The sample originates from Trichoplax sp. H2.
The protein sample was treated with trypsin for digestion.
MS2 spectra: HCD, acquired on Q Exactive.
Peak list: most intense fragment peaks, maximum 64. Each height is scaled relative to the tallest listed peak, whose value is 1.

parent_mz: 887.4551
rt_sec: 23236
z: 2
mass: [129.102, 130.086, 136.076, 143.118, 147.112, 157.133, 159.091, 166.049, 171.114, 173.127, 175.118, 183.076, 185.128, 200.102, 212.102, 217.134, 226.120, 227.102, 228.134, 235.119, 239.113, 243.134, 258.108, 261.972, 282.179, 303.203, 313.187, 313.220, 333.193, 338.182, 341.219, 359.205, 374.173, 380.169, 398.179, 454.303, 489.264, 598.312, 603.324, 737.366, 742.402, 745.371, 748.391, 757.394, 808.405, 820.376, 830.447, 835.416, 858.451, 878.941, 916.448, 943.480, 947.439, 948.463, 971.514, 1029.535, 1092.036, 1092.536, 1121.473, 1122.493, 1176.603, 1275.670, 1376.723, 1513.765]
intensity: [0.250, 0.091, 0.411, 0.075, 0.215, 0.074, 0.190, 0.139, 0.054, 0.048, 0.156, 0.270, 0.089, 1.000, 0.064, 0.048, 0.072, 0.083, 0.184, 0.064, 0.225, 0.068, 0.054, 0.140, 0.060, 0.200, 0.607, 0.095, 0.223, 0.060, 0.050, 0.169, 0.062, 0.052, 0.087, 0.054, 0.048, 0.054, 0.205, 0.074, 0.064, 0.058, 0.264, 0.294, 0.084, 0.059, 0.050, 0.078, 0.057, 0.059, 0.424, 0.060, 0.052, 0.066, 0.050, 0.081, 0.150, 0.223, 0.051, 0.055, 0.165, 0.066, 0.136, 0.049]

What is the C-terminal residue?
Lysine, written K.

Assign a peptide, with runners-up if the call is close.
{"YPHTVFLPTDGNVWK": "99%"}

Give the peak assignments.
129.102 y1-H2O
130.086 y1-NH3
136.076 imm(Y)
147.112 y1
159.091 imm(W)
333.193 y2
338.182 internal HTV
380.169 b3-H2O
398.179 b3
603.324 y5
745.371 b6
748.391 y13-H2O 2+
757.394 y13 2+
858.451 b7
878.941 precursor-NH3 2+
916.448 y8
1029.535 y9
1176.603 y10
1275.670 y11
1376.723 y12
1513.765 y13